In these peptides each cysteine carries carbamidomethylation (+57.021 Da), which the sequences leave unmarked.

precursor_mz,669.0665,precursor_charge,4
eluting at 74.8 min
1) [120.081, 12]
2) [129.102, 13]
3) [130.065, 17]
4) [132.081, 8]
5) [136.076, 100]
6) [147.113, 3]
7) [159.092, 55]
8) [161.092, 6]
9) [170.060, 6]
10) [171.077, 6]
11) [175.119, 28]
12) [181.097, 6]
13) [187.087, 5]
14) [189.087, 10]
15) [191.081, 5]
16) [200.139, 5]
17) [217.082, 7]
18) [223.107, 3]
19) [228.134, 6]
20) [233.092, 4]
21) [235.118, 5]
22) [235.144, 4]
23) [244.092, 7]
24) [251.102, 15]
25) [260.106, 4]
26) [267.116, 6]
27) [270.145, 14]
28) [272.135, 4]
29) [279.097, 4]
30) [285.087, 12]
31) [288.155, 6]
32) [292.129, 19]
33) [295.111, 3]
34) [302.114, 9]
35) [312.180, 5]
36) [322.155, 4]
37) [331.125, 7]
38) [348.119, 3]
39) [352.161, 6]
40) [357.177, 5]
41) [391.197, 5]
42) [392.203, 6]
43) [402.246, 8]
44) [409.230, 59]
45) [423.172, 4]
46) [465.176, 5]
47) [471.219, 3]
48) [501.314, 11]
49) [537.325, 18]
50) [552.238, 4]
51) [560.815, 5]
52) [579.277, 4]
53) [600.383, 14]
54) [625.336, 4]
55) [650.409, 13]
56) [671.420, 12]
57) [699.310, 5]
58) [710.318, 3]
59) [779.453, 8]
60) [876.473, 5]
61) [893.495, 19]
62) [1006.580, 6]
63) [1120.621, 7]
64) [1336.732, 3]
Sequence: TSVYQMYWDYSENLNEIKPHR
Match confidence: confident, 99%
Molecular formula: C120H173N31O37S; Matched intensity: 75%; Backbone bonds with an ion: 14 of 20; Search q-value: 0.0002; From protein: Tex protein, putative (TDE_1012, Q73NY8); Residues the ladder does not order: T1-S2, Y4-Q5, Y7-S11
Interpreted peaks: {"175.119": "y1", "312.180": "y2", "409.230": "y3", "537.325": "y4", "650.409": "y5", "779.453": "y6", "893.495": "y7", "1006.580": "y8", "1120.621": "y9", "560.815": "y9²⁺", "625.336": "y10²⁺", "189.087": "b2", "288.155": "b3", "579.277": "b5", "710.318": "b6", "392.203": "y3-NH3", "876.473": "y7-NH3", "171.077": "b2-H2O", "270.145": "b3-H2O", "161.092": "a2", "200.139": "int. NL-CO", "217.082": "int. SE", "223.107": "int. YS-CO", "228.134": "int. NL", "233.092": "int. YS-H2O", "235.118": "int. PH", "244.092": "int. EN", "251.102": "int. YS", "260.106": "int. QM", "267.116": "int. MY-CO", "279.097": "int. DY", "292.129": "int. YQ", "295.111": "int. MY", "302.114": "int. WD", "331.125": "int. SEN", "357.177": "int. ENL", "391.197": "int. VYQ", "423.172": "int. YQM", "465.176": "int. YWD", "471.219": "int. ENLN", "136.076": "Y immonium", "159.092": "W immonium"}

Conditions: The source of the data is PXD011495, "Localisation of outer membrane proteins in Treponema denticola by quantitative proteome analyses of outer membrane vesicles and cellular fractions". This sample is of Treponema denticola ATCC 35405 origin. Recorded for this sample: strain: ATCC 35405. The enzyme used for digestion was trypsin. Note that the instrument was Q Exactive.